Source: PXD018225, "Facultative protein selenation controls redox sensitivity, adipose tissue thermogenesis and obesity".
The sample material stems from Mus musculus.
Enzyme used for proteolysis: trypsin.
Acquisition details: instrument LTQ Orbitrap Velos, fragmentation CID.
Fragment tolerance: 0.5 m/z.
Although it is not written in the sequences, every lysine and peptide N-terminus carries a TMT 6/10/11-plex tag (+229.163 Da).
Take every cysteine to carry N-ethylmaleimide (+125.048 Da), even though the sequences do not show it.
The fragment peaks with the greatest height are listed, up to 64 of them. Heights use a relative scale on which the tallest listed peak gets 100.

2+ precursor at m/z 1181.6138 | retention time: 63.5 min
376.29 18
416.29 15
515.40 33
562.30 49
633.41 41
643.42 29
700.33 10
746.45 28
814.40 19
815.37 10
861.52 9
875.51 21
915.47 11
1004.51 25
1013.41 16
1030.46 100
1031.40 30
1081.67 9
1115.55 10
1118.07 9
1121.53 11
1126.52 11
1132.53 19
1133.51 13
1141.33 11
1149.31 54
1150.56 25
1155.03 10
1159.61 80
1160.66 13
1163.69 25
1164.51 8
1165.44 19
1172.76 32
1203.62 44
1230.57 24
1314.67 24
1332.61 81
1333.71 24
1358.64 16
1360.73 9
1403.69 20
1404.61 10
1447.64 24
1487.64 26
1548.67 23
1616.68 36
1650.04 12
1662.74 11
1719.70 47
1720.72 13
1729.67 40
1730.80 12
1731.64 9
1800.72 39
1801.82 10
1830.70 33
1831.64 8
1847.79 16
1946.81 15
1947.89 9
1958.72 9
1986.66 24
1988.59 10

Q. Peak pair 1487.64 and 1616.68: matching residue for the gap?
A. Delta = 129.04; match: glutamate (E) (residue mass 129.04).

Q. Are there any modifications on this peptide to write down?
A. No, nothing to report.

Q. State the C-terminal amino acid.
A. Lysine [K].

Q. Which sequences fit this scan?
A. WVQGNTDEAQEELAWK
ID confidence: 99%

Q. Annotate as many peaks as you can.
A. y1+ at 376.29, b1+ at 416.29, b2+ at 515.40, y2+ at 562.30, y3+ at 633.41, b3+ at 643.42, b4+ at 700.33, y4+ at 746.45, b5+ at 814.40, b5+ iso1 at 815.37, y5+ at 875.51, b6+ at 915.47, y6+ at 1004.51, b7-NH3+ at 1013.41, b7+ at 1030.46, b7+ iso1 at 1031.40, y7-NH3+ at 1115.55, y7+ at 1132.53, y7+ iso1 at 1133.51, b8+ at 1159.61, b8+ iso1 at 1160.66, precursor-H2O++ at 1172.76, y8+ at 1203.62, b9+ at 1230.57, y9-H2O+ at 1314.67, y9+ at 1332.61, y9+ iso1 at 1333.71, b10+ at 1358.64, y10+ at 1447.64, b11+ at 1487.64, y11+ at 1548.67, b12+ at 1616.68, y12+ at 1662.74, y13+ at 1719.70, y13+ iso1 at 1720.72, b13+ at 1729.67, b13+ iso1 at 1730.80, b14+ at 1800.72, b14+ iso1 at 1801.82, y14+ at 1847.79, y15+ at 1946.81, y15+ iso1 at 1947.89